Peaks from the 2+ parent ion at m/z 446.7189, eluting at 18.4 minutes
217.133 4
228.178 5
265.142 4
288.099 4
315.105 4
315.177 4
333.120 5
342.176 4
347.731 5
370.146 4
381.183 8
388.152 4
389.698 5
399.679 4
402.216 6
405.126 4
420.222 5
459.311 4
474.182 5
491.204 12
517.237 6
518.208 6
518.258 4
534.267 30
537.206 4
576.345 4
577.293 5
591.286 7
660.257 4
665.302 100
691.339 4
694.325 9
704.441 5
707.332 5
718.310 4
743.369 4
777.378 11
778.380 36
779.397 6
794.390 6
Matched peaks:
420.222 y3 +SWK
534.267 y4 +N
665.302 y5 +M
778.380 y6 +L
389.698 y6(2+)
315.177 y2-18
402.216 y3-18
517.237 y4-17
381.183 y6-17(2+)
333.120 int. MNS
Top hit: GGLMNSWK
Probability correct: 0.95
Molecular formula: C39H61N11O11S | Monoisotopic mass: 891.4273 Da | Mass error: -4.5 ppm | Bonds covered: 4 of 7 | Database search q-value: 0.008 | Protein: Unconventional myosin-X (MYO10, Q9HD67) | Order not shown by the fragments: S6-K8

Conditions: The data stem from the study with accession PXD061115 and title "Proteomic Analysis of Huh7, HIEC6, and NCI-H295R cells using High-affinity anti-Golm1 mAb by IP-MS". This sample is of Homo sapiens origin. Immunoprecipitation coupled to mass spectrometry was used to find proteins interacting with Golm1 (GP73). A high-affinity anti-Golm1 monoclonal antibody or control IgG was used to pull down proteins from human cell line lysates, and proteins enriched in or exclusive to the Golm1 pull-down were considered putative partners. The proteins underwent trypsin digestion. MS instrument: Bruker Daltonics timsTOF series.